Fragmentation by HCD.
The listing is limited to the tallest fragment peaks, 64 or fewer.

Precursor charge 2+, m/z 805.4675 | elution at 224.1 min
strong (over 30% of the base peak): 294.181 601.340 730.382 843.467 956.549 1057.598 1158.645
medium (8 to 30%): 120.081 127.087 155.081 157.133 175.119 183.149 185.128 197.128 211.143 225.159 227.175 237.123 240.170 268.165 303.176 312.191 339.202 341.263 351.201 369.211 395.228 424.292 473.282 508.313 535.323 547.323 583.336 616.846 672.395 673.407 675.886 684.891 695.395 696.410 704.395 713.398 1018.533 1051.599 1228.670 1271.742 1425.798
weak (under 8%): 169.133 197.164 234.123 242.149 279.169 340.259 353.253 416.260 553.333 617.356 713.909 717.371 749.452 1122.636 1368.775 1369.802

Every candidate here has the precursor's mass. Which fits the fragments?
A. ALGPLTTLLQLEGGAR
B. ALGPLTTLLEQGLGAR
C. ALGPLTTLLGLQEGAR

B
The b and y ions that match come to 16 for A, 18 for B and 16 for C.

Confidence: near certain
Matched peaks: int. GP-CO (127.087); int. GP (155.081); a2+ (157.133); y1+ (175.119); int. PL-CO (183.149); b2+ (185.128); int. PL (211.143); int. LL (227.175); b3+ (242.149); int. LGP (268.165); int. PLT-H2O (294.181); y3+ (303.176); int. PLT (312.191); b4+ (339.202); int. GPLT (369.211); y4+ (416.260); y5+ (473.282); b6-H2O+ (535.323); b6+ (553.333); y6+ (601.340); y13-H2O++ (675.886); y13++ (684.891); y14-H2O++ (704.395); y14++ (713.398); y7+ (730.382); b8-H2O+ (749.452); y8+ (843.467); y9+ (956.549); y10+ (1057.598); y11+ (1158.645); y13+ (1368.775); y14+ (1425.798)